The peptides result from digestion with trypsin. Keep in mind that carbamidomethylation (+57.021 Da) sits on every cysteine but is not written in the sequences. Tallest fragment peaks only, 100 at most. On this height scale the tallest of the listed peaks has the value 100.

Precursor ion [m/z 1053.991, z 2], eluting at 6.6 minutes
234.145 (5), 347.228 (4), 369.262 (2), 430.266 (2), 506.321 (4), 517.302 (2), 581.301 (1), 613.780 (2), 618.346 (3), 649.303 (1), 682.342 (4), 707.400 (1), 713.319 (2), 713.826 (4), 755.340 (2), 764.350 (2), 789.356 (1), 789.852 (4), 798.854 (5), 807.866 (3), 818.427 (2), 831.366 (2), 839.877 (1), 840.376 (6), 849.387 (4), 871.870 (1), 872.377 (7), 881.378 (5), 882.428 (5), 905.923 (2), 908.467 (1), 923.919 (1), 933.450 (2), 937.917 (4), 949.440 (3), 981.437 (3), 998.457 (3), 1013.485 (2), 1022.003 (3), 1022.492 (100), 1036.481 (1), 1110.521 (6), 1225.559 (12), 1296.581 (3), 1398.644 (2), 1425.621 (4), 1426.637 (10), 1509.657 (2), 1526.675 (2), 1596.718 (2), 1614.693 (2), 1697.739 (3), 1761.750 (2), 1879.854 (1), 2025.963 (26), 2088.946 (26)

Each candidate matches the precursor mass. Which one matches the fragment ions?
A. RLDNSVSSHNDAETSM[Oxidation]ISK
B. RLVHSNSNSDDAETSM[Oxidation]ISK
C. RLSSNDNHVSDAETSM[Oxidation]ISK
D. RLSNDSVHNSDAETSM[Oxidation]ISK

B, that is, RLVHSNSNSDDAETSM[Oxidation]ISK. b and y ions matched to peaks: 11 for A, 15 for B, 11 for C and 11 for D.

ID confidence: near certain
Matched peaks:
234.145,y2
347.228,y3
369.262,b3
430.266,y4-CH4SO
506.321,b4
581.301,y5
618.346,y6-CH4SO
682.342,y6
707.400,b6
713.319,b13++
755.340,b14-NH3++
798.854,b15-NH3++
818.427,y8-CH4SO
871.870,b16-H2O++
872.377,b16-NH3++
882.428,y8
908.467,b8
933.450,y9-CH4SO
1110.521,b10
1225.559,b11
1296.581,b12
1425.621,b13
1509.657,b14-NH3
1526.675,b14
1596.718,b15-NH3